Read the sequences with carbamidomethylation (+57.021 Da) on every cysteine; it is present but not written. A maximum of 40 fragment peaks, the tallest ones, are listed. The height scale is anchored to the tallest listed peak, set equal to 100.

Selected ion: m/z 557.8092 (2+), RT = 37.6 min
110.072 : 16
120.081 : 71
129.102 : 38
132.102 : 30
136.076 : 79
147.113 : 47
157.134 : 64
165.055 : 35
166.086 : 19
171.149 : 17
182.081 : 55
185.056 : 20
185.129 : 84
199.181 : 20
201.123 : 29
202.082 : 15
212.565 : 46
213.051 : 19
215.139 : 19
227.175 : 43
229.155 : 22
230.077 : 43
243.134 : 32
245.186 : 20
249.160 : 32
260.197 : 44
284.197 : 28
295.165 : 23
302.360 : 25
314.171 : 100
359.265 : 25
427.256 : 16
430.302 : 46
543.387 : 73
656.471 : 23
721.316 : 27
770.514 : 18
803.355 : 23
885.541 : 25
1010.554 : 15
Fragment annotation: 147.113 -> y1 +K, 260.197 -> y2 +I, 359.265 -> y3 +V, 430.302 -> y4 +A, 543.387 -> y5 +L, 656.471 -> y6 +I, 770.514 -> y7 +N, 885.541 -> y8 +D, 230.077 -> b2 +DN, 129.102 -> y1-H2O, 213.051 -> b2-NH3, 202.082 -> a2, 284.197 -> internal LAV
Peptide: DNDNILAVIK
Conf.: 99%
Lower-ranked matches: nothing close
Calculated monoisotopic mass: 1113.6030 Da
Precursor error: +0.8 ppm
Explained intensity: 31%
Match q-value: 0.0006
Observed mass: 1113.604 Da

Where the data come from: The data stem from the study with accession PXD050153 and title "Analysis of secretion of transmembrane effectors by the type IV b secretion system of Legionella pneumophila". The sample comes from Legionella pneumophila. Digestion: trypsin. Tandem mass spectra were obtained on Q Exactive by means of HCD fragmentation.